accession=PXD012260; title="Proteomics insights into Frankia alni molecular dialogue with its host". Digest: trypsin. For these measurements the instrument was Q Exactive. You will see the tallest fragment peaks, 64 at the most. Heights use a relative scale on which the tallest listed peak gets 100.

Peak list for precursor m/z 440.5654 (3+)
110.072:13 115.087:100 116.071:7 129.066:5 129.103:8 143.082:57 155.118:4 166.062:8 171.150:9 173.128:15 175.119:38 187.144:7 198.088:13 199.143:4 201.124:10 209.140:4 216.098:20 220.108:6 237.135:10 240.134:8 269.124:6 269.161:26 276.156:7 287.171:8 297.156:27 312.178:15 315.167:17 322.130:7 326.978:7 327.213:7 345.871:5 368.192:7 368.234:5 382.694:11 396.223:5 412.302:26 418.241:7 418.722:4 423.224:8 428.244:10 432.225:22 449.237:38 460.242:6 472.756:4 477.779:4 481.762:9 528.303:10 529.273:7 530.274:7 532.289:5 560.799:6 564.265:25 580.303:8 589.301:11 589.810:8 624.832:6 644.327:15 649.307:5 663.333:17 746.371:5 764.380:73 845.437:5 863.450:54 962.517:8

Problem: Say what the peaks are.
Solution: a2+ 115.087, y6+ 764.380, b2+ 143.082, y7+ 863.450, y1+ 175.119, y3+ 449.237, y4+ 564.265, y7++ 432.225, int. GGT 216.098, int. GGTV 315.167, y5+ 663.333, y2+ 312.178, int. TV-CO 173.128, imm. H 110.072, int. GGT-H2O 198.088, y6++ 382.694, int. TV 201.124, int. VV-CO 171.150, y8++ 481.762, y11-H2O++ 580.303, y7-H2O++ 423.224, y8+ 962.517, y10++ 560.799, y12++ 624.832, y9++ 532.289, y7-H2O+ 845.437, int. AG 129.066, y6-H2O+ 746.371, int. VV 199.143, y8-H2O++ 472.756

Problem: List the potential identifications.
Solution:
1) AAGGTVVTVDHHR, probability 99%

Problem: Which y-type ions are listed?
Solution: y1, y2, y3, y4, y5, y6, y7, y8, y9, y10 and y12.